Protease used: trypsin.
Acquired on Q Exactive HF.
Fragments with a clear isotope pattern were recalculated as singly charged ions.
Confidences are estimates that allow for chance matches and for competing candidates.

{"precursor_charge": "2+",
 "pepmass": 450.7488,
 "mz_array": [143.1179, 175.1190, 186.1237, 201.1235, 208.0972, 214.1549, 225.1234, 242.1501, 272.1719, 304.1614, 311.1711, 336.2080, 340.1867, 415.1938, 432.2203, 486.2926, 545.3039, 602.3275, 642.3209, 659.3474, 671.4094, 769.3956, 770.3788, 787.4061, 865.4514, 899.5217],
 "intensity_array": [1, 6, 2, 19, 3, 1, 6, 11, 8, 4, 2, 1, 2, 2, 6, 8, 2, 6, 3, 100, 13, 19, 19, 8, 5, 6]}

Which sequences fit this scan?
LQGGLQER (99%)

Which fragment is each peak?
659.3474: y(6)
769.3956: y(7)-H2O
770.3788: y(7)-NH3
242.1501: b(2)
787.4061: y(7)
225.1234: b(2)-NH3
602.3275: y(5)
175.1190: y(1)
432.2203: y(3)
304.1614: y(2)
642.3209: y(6)-NH3
415.1938: y(3)-NH3
545.3039: y(4)
214.1549: a(2)

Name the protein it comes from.
Nucleolar RNA helicase 2 (Ddx21, Q9JIK5), residues 320 to 327.

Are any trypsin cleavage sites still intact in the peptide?
None.